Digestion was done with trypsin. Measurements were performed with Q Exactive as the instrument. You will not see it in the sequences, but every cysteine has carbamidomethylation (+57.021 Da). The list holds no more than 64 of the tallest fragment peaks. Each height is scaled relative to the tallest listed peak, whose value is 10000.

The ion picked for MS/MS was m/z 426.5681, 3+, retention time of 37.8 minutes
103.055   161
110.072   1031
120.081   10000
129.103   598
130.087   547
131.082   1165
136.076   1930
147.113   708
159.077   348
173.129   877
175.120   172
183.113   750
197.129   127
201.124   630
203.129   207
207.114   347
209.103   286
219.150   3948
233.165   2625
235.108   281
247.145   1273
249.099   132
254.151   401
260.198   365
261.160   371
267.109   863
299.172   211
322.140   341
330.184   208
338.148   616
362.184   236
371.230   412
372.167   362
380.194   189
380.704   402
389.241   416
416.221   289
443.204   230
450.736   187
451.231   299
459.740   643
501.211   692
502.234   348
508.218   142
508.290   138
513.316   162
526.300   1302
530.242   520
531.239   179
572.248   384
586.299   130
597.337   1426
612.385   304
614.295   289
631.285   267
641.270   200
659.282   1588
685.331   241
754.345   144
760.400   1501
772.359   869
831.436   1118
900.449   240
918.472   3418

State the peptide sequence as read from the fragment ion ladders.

Precursor record: m/z 426.5681 | charge 3+ | neutral mass 1276.682 Da.

From the C-terminus, the y series, with water plus one proton (19.018) as its origin:
y1 147.113: +128.095 = K
y2 260.198: +113.085 = L/I
y3 389.241: +129.043 = E
y4 526.300: +137.059 = H
y5 597.337: +71.037 = A
y6 760.400: +163.063 = Y
y7 831.436: +71.036 = A
y8 918.472: +87.036 = S
From the final y ion to the full peptide (MH+): 359.22 = an open gap

These steps get as far as <359.22>SAYAHELK, leaving the gaps open. L = Leu or Ile.

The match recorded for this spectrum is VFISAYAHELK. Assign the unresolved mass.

- VFI: calculated 359.221, observed 359.22
Whole peptide: calculated 1276.682 Da, measured 1276.682.

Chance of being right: 99%
Ion assignments: 110.072 [imm H] | 120.081 [imm F] | 129.103 [y1-H2O] | 130.087 [y1-NH3] | 131.082 [int. SA-CO] | 136.076 [imm Y] | 147.113 [y1] | 159.077 [int. SA] | 173.129 [int. IS-CO] | 183.113 [int. IS-H2O] | 201.124 [int. IS] | 207.114 [int. AY-CO] | 209.103 [int. AH] | 219.150 [a2] | 233.165 [int. FI-CO] | 235.108 [int. AY] | 247.145 [b2] | 249.099 [int. HE-H2O] | 260.198 [y2] | 261.160 [int. FI] | 267.109 [int. HE] | 299.172 [y5^2+] | 322.140 [int. SAY] | 338.148 [int. AHE] | 362.184 [int. HEL-H2O] | 371.230 [y3-H2O] | 372.167 [int. YAH] | 380.194 [int. HEL] | 380.704 [y6^2+] | 389.241 [y3] | 416.221 [y7^2+] | 443.204 [int. AYAH] | 450.736 [y8-H2O^2+] | 451.231 [int. AHEL] | 459.740 [y8^2+] | 501.211 [int. YAHE] | 508.290 [y4-H2O] | 526.300 [y4] | 597.337 [y5] | 760.400 [y6] | 831.436 [y7] | 918.472 [y8]